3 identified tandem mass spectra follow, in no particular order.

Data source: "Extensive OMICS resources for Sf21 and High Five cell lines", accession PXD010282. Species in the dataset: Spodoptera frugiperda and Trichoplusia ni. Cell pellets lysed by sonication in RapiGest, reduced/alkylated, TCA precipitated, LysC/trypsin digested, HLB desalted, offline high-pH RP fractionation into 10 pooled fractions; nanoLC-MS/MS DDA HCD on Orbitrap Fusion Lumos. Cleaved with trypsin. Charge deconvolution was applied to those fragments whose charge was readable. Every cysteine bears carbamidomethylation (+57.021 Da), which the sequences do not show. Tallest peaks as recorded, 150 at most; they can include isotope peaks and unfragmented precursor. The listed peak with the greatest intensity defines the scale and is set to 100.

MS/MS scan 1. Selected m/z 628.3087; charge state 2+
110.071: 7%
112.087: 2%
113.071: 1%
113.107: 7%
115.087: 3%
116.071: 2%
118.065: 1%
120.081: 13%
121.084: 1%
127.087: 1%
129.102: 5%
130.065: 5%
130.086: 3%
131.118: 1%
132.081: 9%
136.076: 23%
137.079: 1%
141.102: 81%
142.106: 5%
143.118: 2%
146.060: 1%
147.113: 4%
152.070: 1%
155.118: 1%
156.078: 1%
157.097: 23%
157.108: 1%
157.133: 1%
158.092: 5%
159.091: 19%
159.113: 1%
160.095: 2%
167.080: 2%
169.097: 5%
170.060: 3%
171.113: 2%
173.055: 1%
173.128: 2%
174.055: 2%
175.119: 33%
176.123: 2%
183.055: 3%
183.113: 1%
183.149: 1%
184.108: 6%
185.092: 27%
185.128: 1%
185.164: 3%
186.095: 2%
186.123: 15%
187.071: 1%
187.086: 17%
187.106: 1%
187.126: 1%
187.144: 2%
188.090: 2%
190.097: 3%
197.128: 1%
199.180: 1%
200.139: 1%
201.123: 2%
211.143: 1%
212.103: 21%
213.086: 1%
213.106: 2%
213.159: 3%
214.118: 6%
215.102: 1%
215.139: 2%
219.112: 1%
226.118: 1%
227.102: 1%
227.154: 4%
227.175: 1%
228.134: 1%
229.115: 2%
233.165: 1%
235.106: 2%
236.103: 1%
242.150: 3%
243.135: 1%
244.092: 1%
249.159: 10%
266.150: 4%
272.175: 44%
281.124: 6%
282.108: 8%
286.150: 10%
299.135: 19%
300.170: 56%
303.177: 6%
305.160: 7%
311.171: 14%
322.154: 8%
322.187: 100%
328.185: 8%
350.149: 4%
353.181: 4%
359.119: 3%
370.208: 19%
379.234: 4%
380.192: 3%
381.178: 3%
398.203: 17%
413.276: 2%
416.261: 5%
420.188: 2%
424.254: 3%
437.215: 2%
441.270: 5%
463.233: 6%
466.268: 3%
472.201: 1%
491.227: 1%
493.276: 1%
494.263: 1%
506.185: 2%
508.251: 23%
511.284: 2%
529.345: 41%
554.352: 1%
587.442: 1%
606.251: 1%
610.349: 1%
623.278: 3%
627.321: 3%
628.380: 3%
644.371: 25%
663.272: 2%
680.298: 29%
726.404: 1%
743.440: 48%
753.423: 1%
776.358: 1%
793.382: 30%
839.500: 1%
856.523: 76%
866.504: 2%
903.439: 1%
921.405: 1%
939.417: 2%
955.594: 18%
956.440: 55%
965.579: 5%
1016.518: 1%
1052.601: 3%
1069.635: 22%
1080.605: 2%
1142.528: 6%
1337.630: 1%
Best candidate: IWYIGDADFR (0.99)
Chemical formula: C60H82N14O16
Error: -0.4 ppm
Peak identities: 112.087 -> immonium R-NH3; 120.081 -> immonium F; 121.084 -> immonium F iso1; 136.076 -> immonium Y; 137.079 -> immonium Y iso1; 157.108 -> y1-H2O; 158.092 -> y1-NH3; 159.091 -> immonium W; 160.095 -> immonium W iso1; 175.119 -> y1; 176.123 -> y1 iso1; 244.092 -> internal GDA; 272.175 -> a2; 300.170 -> b2; 305.160 -> y2-NH3; 322.187 -> y2; 359.119 -> internal GDAD; 420.188 -> y3-NH3; 437.215 -> y3; 463.233 -> b3; 491.227 -> y4-NH3; 508.251 -> y4; 606.251 -> y5-NH3; 623.278 -> y5; 663.272 -> y6-NH3; 680.298 -> y6; 776.358 -> y7-NH3; 793.382 -> y7; 939.417 -> y8-NH3; 956.440 -> y8; 1142.528 -> y9

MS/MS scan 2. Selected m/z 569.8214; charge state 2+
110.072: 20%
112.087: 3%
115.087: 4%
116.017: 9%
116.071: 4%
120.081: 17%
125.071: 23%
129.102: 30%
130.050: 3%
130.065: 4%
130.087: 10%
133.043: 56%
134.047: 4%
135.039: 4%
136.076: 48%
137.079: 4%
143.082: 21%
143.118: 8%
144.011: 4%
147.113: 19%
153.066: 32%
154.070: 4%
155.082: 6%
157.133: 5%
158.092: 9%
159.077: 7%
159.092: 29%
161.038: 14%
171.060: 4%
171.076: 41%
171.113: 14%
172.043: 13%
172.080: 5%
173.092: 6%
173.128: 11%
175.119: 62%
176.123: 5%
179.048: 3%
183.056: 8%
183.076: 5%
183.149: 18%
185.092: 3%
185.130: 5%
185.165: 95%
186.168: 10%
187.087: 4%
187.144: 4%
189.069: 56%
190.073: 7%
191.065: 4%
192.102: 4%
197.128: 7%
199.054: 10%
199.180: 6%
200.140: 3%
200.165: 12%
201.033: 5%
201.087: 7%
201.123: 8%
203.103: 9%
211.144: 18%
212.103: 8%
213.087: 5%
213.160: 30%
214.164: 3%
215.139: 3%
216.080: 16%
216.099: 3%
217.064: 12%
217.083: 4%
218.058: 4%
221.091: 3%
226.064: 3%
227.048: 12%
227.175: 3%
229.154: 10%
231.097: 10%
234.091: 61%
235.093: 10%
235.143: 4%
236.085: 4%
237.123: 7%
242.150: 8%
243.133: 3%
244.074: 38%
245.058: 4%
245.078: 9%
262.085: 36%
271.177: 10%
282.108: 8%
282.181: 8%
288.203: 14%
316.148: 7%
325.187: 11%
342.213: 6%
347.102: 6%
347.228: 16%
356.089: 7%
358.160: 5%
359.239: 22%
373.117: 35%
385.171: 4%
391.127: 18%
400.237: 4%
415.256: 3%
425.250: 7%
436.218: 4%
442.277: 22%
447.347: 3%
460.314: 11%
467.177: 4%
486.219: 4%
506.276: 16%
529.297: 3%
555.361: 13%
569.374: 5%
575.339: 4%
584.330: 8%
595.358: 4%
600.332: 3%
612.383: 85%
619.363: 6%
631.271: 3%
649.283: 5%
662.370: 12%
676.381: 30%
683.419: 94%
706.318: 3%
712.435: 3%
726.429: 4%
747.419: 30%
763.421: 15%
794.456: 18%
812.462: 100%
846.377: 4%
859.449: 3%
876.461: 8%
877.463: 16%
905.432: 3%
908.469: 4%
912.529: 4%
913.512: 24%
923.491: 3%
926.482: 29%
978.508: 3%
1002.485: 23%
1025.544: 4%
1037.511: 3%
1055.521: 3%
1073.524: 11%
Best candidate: IVYTSDLSIK (0.99)
Chemical formula: C52H87N11O17
Error: +0.1 ppm
Peak identities: 129.102 -> y1-H2O; 130.087 -> y1-NH3; 136.076 -> immonium Y; 137.079 -> immonium Y iso1; 147.113 -> y1; 185.165 -> a2; 186.168 -> a2 iso1; 213.160 -> b2; 214.164 -> b2 iso1; 347.228 -> y3; 460.314 -> y4; 575.339 -> y5; 662.370 -> y6; 763.421 -> y7; 908.469 -> y8-H2O; 926.482 -> y8; 1025.544 -> y9

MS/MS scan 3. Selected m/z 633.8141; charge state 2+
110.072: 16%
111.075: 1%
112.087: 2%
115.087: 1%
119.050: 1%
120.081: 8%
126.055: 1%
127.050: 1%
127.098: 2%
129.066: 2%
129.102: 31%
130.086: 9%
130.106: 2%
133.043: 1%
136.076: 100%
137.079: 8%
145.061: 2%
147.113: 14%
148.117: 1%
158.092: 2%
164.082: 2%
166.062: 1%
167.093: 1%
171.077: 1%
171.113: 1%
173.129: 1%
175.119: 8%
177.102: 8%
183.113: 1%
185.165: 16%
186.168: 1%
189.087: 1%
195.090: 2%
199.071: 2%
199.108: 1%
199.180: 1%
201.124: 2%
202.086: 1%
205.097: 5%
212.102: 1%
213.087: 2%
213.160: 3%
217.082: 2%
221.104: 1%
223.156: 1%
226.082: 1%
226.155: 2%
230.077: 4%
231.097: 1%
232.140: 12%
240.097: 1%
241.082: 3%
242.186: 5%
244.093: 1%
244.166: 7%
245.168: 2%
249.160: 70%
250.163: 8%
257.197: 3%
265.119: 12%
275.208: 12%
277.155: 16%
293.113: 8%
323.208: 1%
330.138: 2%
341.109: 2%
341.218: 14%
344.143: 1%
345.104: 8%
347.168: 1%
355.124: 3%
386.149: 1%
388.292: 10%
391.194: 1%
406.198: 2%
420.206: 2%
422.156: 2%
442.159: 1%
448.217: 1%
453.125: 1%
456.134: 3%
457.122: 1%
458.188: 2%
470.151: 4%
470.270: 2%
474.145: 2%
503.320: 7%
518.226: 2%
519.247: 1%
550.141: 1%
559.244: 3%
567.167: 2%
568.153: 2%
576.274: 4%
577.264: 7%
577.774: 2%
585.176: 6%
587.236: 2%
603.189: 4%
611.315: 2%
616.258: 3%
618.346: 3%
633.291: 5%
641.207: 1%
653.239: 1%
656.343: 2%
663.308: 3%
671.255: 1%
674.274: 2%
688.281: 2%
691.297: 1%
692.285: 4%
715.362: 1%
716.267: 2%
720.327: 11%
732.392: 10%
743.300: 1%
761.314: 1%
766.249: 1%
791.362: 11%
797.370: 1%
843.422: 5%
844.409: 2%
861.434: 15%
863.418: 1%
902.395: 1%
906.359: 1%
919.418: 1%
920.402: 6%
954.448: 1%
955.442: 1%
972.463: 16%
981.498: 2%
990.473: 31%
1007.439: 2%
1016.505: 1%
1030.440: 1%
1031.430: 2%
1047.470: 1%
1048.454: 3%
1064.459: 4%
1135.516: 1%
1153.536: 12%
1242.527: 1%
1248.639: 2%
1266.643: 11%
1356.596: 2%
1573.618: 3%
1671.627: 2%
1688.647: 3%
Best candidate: LYEENDDLKK (0.99)
Chemical formula: C55H87N13O21
Error: -0.2 ppm
Peak identities: 129.102 -> y1-H2O; 130.086 -> y1-NH3; 130.106 -> y1-H2O iso1; 136.076 -> immonium Y; 137.079 -> immonium Y iso1; 147.113 -> y1; 148.117 -> y1 iso1; 226.082 -> internal EN-H2O; 230.077 -> internal ND; 242.186 -> internal LK; 244.093 -> internal EN; 249.160 -> a2; 250.163 -> a2 iso1; 257.197 -> y2-H2O; 265.119 -> internal YE-CO; 275.208 -> y2; 277.155 -> b2; 293.113 -> internal YE; 344.143 -> internal DDL; 345.104 -> internal NDD; 388.292 -> y3; 406.198 -> b3; 422.156 -> internal YEE; 458.188 -> internal NDDL; 474.145 -> internal ENDD; 503.320 -> y4; 618.346 -> y5; 715.362 -> y6-NH3; 732.392 -> y6; 843.422 -> y7-H2O; 844.409 -> y7-NH3; 861.434 -> y7; 972.463 -> y8-H2O; 990.473 -> y8; 1153.536 -> y9